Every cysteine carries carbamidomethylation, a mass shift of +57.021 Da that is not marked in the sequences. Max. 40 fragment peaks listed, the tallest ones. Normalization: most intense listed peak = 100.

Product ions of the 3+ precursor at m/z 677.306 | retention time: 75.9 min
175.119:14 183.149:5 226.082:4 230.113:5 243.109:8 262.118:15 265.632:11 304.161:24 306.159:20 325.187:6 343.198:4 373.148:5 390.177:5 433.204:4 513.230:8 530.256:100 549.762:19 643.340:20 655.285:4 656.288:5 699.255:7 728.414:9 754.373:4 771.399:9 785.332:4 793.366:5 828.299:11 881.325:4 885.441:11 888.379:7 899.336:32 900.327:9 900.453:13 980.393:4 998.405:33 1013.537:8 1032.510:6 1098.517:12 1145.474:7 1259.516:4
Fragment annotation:
- y1+, 175.119
- y2+, 304.161
- y3+, 433.204
- y4+, 530.256
- y4++, 265.632
- y5+, 643.340
- y6+, 771.399
- y7+, 885.441
- y8+, 1032.510
- b6+, 699.255
- b7+, 828.299
- b8+, 899.336
- b9+, 998.405
- b10+, 1145.474
- b11+, 1259.516
- y4-NH3+, 513.230
- y6-NH3+, 754.373
- b8-H2O+, 881.325
- b9-H2O+, 980.393
- NQ internal, 243.109
- FN internal, 262.118
- FNQ internal, 390.177
Candidates:
#1 TDETHDEAVFNQIPEER [high]
PTMs: none | Share of listed intensity explained: 70% | Cleavages seen: 11 of 16 | Protein match: Proline--tRNA ligase (proS, Q5LUD3) | Position in protein: 259-275 | Precursor neutral mass: 2028.896 Da

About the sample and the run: The study's record names Alteromonas macleodii and Ruegeria pomeroyi DSS-3. Sample details: strain: DSS-3; material: cells; medium: acetate. Enzymatic digestion was performed using trypsin. Which instrument? Orbitrap Fusion.